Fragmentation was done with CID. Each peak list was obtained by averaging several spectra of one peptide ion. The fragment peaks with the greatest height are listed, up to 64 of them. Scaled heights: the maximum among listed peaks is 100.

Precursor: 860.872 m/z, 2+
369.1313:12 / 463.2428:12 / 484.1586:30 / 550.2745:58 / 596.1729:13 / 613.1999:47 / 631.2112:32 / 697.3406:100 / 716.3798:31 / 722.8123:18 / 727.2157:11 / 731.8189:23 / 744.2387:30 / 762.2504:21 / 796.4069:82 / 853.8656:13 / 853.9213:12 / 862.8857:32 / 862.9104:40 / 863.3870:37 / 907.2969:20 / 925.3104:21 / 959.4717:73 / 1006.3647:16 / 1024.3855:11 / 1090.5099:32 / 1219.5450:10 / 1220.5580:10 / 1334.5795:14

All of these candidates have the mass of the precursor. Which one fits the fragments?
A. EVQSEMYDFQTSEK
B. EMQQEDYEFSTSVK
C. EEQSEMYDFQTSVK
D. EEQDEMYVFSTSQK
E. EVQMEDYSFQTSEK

D, EEQDEMYVFSTSQK.

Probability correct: 0.99
Annotated peaks:
  369.1313 b3-H2O
  463.2428 y4
  484.1586 b4-H2O
  550.2745 y5
  613.1999 b5-H2O
  631.2112 b5
  697.3406 y6
  722.8123 y12-H2O++
  731.8189 y12++
  744.2387 b6-H2O
  762.2504 b6
  796.4069 y7
  907.2969 b7-H2O
  925.3104 b7
  959.4717 y8
  1006.3647 b8-H2O
  1024.3855 b8
  1090.5099 y9
  1219.5450 y10
  1220.5580 y10 isotope
  1334.5795 y11